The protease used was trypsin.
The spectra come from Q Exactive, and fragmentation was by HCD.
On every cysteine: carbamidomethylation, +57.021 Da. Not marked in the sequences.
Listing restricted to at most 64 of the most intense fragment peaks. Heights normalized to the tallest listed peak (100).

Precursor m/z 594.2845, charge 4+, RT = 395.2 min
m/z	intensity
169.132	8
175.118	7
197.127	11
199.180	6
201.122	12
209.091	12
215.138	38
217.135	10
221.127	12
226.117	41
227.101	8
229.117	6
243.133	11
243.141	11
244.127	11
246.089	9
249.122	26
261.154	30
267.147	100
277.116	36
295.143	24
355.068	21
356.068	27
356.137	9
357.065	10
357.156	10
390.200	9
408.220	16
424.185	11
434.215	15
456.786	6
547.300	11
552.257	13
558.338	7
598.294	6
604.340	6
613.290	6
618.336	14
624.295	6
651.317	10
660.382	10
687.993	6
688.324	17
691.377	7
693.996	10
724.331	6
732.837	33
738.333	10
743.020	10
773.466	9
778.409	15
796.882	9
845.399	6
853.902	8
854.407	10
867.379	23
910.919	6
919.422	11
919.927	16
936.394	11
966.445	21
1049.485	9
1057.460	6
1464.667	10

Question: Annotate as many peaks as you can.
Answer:
ion	m/z
y2 +NK	261.154
y3 +F	408.220
y5 +SE	624.295
y6 +N	738.333
y7 +E	867.379
y8 +V	966.445
y9(2+) +H	552.257
y12 +PTY	1464.667
y12(2+)	732.837
y13(2+) +K	796.882
y14(2+) +N	853.902
y17(3+) +EIM	693.996
y18(3+) +F	743.020
b2 +FF	295.143
b3 +E	424.185
b15(2+)	919.422
b15(3+)	613.290
y2-NH3	244.127
y12-NH3(2+)	724.331
y14-NH3(2+)	845.399
b15-NH3(2+)	910.919
a2	267.147
int VE-CO	201.122
int EI-CO	215.138
int VE	229.117
int EI	243.133
int MN	246.089
int FE-CO	249.122
int FE	277.116
int FEI	390.200
int PTYHV	598.294
y14(2+) iso1	854.407
b15(2+) iso1	919.927

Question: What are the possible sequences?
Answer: FFEIMNKPTYHVENSEFNK
Match probability: 0.99
Other candidates: none

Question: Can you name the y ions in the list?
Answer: y2, y3, y5, y6, y7, y8, y9, y12, y13, y14, y17 and y18.

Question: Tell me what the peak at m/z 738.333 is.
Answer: The ion observed at m/z 738.333 is y6. It represents the last 6 residues (NSEFNK), charge 1+.